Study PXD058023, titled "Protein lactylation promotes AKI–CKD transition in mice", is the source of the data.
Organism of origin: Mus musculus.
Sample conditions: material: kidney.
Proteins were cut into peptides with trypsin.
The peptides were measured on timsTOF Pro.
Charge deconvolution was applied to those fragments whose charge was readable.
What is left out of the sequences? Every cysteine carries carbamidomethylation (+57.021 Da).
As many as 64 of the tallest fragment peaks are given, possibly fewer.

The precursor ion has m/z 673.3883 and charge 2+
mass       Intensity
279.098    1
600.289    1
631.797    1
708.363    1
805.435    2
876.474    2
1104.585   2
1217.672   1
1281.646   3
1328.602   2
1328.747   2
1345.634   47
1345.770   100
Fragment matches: 805.435 [y6] | 876.474 [y7] | 1104.585 [y9] | 1217.672 [y10] | 1345.770 [prec]
ID: KLDLADTK[+86.0368]SIR (possible)
Measured neutral mass: 1344.762 Da